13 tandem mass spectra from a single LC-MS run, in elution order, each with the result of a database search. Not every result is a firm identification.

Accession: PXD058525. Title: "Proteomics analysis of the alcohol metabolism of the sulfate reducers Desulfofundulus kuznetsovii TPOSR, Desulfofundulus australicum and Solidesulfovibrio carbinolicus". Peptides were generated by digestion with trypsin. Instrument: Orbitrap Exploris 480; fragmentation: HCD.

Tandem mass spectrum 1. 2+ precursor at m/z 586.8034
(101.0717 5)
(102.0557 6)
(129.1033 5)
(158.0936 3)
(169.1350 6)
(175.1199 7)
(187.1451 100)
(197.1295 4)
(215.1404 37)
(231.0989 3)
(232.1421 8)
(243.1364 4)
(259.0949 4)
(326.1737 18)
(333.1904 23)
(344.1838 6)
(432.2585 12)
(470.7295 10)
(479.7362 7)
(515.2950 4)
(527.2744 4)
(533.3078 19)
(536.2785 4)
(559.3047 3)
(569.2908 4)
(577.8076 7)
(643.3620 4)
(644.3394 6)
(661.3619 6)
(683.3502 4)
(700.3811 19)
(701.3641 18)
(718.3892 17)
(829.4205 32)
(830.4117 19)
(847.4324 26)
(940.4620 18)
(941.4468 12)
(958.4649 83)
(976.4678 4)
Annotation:
- 175.1199: y1
- 232.1421: y2
- 333.1904: y3
- 432.2585: y4
- 533.3078: y5
- 661.3619: y6
- 718.3892: y7
- 847.4324: y8
- 958.4649: y9
- 479.7362: y9^2+
- 536.2785: y10^2+
- 215.1404: b2
- 326.1737: b3
- 158.0936: y1-NH3
- 515.2950: y5-H2O
- 643.3620: y6-H2O
- 644.3394: y6-NH3
- 700.3811: y7-H2O
- 701.3641: y7-NH3
- 829.4205: y8-H2O
- 830.4117: y8-NH3
- 940.4620: y9-H2O
- 470.7295: y9-H2O^2+
- 527.2744: y10-H2O^2+
- 197.1295: b2-H2O
- 187.1451: a2
- 101.0717: imm. Q
- 102.0557: imm. E
Potential peptides:
1) TLE[Dehydrated]EGQTVTGR - leaning
2) TLEE[Dehydrated]GQTVTGR - doubtful

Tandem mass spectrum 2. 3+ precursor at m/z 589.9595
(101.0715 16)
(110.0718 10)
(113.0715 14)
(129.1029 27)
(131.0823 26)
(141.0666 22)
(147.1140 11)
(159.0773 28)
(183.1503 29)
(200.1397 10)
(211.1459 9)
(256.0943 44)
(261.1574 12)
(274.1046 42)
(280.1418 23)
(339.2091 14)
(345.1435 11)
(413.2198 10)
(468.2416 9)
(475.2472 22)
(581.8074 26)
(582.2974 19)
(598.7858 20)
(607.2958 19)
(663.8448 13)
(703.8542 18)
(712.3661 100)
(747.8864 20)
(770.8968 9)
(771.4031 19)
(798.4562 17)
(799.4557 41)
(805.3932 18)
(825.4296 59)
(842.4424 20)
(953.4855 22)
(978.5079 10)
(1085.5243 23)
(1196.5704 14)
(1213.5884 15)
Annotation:
- 147.1140: y1
- 261.1574: y2
- 131.0823: y2^2+
- 771.4031: y7
- 842.4424: y8
- 1085.5243: y10
- 1213.5884: y11
- 607.2958: y11^2+
- 663.8448: y12^2+
- 712.3661: y13^2+
- 747.8864: y14^2+
- 805.3932: y15^2+
- 159.0773: b2
- 274.1046: b3
- 345.1435: b4
- 129.1029: y1-H2O
- 1196.5704: y11-NH3
- 598.7858: y11-NH3^2+
- 703.8542: y13-NH3^2+
- 141.0666: b2-H2O
- 256.0943: b3-H2O
- 183.1503: internal PI-CO
- 211.1459: internal PI
- 101.0715: imm. Q
Potential peptides:
1) GTDAPIQNEADN[Ammonia-loss]GLKNK - leaning

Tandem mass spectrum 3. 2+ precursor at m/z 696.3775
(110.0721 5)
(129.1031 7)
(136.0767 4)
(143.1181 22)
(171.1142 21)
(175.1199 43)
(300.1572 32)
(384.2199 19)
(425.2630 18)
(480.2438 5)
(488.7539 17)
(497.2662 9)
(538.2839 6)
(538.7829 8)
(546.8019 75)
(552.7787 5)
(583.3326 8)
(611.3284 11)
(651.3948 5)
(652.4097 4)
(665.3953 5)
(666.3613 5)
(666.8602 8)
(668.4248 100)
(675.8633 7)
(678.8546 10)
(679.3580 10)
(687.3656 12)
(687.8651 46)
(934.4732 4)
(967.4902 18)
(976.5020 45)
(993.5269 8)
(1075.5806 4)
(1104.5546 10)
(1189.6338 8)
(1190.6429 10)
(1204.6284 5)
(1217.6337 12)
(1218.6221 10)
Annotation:
- 175.1199: y1
- 425.2630: y3
- 611.3284: y5
- 384.2199: y6^2+
- 993.5269: y8
- 497.2662: y8^2+
- 546.8019: y9^2+
- 171.1142: b2
- 300.1572: b3
- 967.4902: b9
- 1104.5546: b10
- 552.7787: b10^2+
- 1217.6337: b11
- 976.5020: y8-NH3
- 488.7539: y8-NH3^2+
- 538.2839: y9-NH3^2+
- 143.1181: a2
- 1189.6338: a11
- 687.3656: precursor-H2O^2+
- 687.8651: precursor-NH3^2+
- 110.0721: imm. H
- 538.7829: y9-NH3^2+ isotope
- 1190.6429: a11 isotope
Potential peptides:
1) GIEVPERGEHIR - confident
Formula: C59H98N20O19
Intensity explained: 70%

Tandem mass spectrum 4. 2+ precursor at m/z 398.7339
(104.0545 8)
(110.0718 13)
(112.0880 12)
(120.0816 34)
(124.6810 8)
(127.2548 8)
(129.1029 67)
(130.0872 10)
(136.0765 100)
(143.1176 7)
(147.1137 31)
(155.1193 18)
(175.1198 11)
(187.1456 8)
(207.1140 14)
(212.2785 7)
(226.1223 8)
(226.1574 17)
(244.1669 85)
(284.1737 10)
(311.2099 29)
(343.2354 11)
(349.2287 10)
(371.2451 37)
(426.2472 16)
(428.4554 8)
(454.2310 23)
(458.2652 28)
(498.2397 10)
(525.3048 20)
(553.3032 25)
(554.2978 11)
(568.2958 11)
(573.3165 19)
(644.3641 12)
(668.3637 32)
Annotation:
- 147.1137: y1
- 244.1669: y2
- 343.2354: y3
- 458.2652: y4
- 226.1223: b3
- 454.2310: b5
- 553.3032: b6
- 130.0872: y1-NH3
- 226.1574: y2-H2O
- 129.1029: a2
- 525.3048: a6
Potential peptides:
1) GVS[Dehydrated]LDVPK - leaning
2) GVSLD[Dehydrated]VPK - doubtful

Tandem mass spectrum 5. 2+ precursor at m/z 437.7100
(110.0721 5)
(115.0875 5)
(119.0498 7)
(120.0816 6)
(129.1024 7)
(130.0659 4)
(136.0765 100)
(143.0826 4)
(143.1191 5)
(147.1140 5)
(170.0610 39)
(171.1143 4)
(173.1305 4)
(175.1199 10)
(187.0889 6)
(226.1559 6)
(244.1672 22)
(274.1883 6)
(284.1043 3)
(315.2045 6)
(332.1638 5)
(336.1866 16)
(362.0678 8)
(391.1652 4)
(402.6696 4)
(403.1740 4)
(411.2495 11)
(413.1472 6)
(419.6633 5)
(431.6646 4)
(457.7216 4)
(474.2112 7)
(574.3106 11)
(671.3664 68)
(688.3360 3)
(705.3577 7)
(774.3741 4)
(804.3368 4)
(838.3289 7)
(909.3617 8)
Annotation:
- 147.1140: y1
- 244.1672: y2
- 315.2045: y3
- 688.3360: y6
- 284.1043: b2
- 413.1472: b3
- 129.1024: y1-H2O
- 226.1559: y2-H2O
- 120.0816: imm. F
Potential peptides:
1) WN[Ammonia-loss]EFAPK - doubtful

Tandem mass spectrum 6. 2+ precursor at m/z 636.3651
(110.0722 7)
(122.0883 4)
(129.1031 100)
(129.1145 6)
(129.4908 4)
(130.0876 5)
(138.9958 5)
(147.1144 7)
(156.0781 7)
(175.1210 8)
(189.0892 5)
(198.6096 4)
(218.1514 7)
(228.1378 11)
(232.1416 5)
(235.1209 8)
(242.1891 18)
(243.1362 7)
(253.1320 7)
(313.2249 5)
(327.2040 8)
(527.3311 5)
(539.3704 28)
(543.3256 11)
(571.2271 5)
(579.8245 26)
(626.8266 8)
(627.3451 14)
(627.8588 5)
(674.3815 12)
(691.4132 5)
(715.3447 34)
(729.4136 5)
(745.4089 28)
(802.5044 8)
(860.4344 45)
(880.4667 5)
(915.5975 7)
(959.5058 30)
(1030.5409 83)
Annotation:
- 175.1210: y1
- 232.1416: y2
- 543.3256: y5
- 745.4089: y7
- 860.4344: y8
- 959.5058: y9
- 1030.5409: y10
- 579.8245: y11^2+
- 242.1891: b2
- 313.2249: b3
- 627.8588: precursor-NH3^2+
- 129.1145: imm. R
Potential peptides:
1) LKAVDAMTPIGR - confident
Formula: C55H98N16O16S
Intensity explained: 45%

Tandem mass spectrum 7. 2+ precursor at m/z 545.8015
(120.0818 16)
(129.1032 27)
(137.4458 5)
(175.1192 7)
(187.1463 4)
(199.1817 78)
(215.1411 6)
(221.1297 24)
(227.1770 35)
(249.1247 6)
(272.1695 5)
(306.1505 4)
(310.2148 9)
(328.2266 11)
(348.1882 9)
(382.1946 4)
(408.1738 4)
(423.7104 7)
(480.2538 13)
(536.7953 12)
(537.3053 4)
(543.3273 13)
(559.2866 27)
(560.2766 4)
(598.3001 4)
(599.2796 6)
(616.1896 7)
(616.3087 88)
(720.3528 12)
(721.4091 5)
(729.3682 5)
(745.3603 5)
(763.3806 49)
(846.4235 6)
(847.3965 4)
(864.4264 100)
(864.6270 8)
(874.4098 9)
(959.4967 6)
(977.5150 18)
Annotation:
- 348.1882: y4
- 559.2866: y6
- 616.3087: y7
- 763.3806: y8
- 382.1946: y8^2+
- 864.4264: y9
- 977.5150: y10
- 227.1770: b2
- 328.2266: b3
- 129.1032: y1-H2O
- 598.3001: y7-H2O
- 599.2796: y7-NH3
- 745.3603: y8-H2O
- 846.4235: y9-H2O
- 847.3965: y9-NH3
- 423.7104: y9-H2O^2+
- 959.4967: y10-H2O
- 480.2538: y10-H2O^2+
- 310.2148: b3-H2O
- 199.1817: a2
- 536.7953: precursor-H2O^2+
- 187.1463: internal LT-CO
- 215.1411: internal LT
- 221.1297: internal TF-CO
- 249.1247: internal TF
- 120.0818: imm. F
Potential peptides:
1) ILTFGPNGSGK - confident
Formula: C49H79N13O15
Intensity explained: 86%

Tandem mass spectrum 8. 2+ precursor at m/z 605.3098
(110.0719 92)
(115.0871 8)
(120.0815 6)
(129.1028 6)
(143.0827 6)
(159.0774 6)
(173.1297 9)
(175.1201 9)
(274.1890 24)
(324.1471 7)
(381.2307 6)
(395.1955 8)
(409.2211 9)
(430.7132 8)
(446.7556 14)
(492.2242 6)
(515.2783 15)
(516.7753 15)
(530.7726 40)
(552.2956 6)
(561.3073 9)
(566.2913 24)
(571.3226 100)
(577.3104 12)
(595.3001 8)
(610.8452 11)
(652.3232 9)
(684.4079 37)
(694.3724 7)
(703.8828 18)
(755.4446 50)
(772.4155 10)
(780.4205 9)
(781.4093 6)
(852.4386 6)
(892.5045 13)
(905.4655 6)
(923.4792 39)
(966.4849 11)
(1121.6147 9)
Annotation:
- 780.4205: y6
- 966.4849: y8
- 143.0827: b2
- 129.1028: y1-H2O
- 115.0871: a2
Potential peptides:
1) AATGEYEDLIK - tentative

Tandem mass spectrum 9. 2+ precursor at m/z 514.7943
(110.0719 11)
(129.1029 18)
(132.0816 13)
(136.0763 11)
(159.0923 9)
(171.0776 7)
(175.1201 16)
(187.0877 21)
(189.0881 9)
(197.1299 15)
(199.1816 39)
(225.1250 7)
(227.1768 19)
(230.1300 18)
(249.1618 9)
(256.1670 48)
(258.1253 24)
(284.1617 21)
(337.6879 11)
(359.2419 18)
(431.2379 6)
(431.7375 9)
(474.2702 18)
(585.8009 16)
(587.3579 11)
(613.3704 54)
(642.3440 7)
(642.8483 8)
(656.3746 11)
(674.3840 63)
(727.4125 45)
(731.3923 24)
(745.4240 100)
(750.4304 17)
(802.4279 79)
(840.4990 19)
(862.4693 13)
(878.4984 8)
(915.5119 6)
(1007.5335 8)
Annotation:
- 175.1201: y1
- 359.2419: y3
- 474.2702: y4
- 587.3579: y5
- 656.3746: y6
- 727.4125: y7
- 840.4990: y8
- 189.0881: b2
- 171.0776: b2-H2O
- 284.1617: b3-H2O
Potential peptides:
1) STIAS[Dehydrated]LDALR - tentative

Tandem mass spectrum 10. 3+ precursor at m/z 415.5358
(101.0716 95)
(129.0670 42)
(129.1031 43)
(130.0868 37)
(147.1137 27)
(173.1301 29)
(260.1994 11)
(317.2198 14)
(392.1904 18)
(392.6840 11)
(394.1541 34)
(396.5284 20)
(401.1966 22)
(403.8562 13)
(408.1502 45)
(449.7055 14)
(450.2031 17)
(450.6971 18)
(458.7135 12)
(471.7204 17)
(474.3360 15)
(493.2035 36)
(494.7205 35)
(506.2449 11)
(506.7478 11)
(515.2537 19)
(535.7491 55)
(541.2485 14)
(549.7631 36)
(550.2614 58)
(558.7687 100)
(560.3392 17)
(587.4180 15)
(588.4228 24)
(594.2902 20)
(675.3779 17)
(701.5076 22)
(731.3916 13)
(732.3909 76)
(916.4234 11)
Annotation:
- 147.1137: y1
- 260.1994: y2
- 317.2198: y3
- 916.4234: y8
- 458.7135: y8^2+
- 515.2537: y9^2+
- 558.7687: y10^2+
- 594.2902: y11^2+
- 396.5284: y11^3+
- 129.0670: b2
- 129.1031: y1-H2O
- 130.0868: y1-NH3
- 449.7055: y8-H2O^2+
- 450.2031: y8-NH3^2+
- 506.2449: y9-H2O^2+
- 506.7478: y9-NH3^2+
- 549.7631: y10-H2O^2+
- 550.2614: y10-NH3^2+
- 101.0716: a2
Potential peptides:
1) GASIDFGEIGIK plus a calcium ion in place of two protons (+37.947 Da), site not determined - fairly confident

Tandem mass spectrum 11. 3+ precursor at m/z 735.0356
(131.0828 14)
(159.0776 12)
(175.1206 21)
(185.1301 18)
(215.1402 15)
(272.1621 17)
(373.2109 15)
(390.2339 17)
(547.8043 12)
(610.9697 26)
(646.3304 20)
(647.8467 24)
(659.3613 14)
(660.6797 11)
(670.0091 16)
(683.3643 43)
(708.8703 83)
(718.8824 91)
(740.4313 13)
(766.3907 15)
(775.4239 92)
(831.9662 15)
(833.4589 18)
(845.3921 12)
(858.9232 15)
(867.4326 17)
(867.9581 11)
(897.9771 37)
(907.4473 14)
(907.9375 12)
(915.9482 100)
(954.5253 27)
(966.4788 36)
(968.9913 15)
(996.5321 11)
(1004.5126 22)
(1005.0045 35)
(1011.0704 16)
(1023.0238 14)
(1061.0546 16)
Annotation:
- 175.1206: y1
- 659.3613: y5
- 708.8703: y11^2+
- 766.3907: y12^2+
- 867.4326: y13^2+
- 915.9482: y14^2+
- 966.4788: y15^2+
- 1023.0238: y16^2+
- 159.0776: b2
- 272.1621: b3
- 373.2109: b4
- 907.4473: y14-NH3^2+
- 131.0828: a2
Potential peptides:
1) SALTPW[Oxidation]DPFRELDELQNR - tentative

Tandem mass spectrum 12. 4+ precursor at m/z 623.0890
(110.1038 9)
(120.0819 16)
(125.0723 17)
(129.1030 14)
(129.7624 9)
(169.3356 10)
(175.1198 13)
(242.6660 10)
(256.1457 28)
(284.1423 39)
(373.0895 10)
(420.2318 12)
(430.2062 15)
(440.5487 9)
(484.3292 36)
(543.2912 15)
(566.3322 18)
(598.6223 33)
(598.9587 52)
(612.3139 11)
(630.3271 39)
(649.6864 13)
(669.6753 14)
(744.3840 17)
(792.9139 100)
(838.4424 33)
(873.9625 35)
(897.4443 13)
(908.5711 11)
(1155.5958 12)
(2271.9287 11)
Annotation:
- 175.1198: y1
- 484.3292: y4
- 242.6660: y4^2+
- 908.5711: y8
- 838.4424: y15^2+
- 873.9625: y16^2+
- 430.2062: b4
- 543.2912: b5
- 630.3271: b6
- 897.4443: b17^2+
- 612.3139: b6-H2O
Potential peptides:
1) RTDGISIAGGEPLIYPDIVPLVR plus a potassium ion in place of a proton (+37.956 Da), site not determined - tentative

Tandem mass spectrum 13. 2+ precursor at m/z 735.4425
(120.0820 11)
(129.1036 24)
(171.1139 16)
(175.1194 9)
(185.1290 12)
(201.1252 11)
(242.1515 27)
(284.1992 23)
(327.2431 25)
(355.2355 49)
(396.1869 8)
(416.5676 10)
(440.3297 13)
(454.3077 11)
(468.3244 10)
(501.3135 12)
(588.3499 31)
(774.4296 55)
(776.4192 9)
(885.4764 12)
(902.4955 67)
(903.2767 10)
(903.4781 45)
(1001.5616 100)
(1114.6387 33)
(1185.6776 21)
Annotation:
- 175.1194: y1
- 501.3135: y5
- 588.3499: y6
- 774.4296: y7
- 902.4955: y8
- 1001.5616: y9
- 1114.6387: y10
- 1185.6776: y11
- 171.1139: b2
- 284.1992: b3
- 355.2355: b4
- 468.3244: b5
- 885.4764: y8-NH3
- 327.2431: a4
- 185.1290: internal LA
- 242.1515: internal GLA
Potential peptides:
1) IGLAIVQWSAALAR as its M+1 isotope - confident
Formula: C68H113N19O17
Intensity explained: 77%